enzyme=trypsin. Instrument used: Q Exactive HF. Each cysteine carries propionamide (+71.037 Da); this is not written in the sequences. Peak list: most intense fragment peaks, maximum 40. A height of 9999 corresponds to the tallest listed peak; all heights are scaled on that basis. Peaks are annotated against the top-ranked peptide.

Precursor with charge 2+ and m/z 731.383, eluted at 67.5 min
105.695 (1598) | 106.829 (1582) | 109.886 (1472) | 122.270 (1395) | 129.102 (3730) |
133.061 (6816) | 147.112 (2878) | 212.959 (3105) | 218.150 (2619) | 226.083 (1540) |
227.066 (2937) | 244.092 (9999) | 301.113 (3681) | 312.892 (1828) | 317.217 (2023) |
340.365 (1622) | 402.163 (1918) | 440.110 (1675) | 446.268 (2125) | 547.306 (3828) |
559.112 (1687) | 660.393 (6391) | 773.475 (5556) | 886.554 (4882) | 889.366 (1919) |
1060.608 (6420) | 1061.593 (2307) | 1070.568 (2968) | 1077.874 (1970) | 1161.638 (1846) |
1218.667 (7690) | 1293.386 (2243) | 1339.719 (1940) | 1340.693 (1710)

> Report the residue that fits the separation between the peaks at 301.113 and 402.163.
The residue mass of threonine (T) is 101.048, which matches the gap of 101.050.

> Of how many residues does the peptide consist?
A total of 13 residues.

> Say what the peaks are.
244.09 (b2); 1218.67 (y11); 1060.61 (y9); 660.39 (y6); 773.48 (y7); 886.55 (y8); 547.31 (y5); 129.10 (y1-H2O); 301.11 (b3); 227.07 (b2-NH3); 147.11 (y1); 218.15 (y2); 446.27 (y4); 317.22 (y3); 402.16 (b4); 1161.64 (y10); 226.08 (b2-H2O)

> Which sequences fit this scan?
DQGTCLLLTEVAK [0.99]

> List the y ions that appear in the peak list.
y1, y2, y3, y4, y5, y6, y7, y8, y9, y10 and y11.

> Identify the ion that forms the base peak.
m/z 244.092 represents b2, namely the first 2 residues (DQ), charge 1+.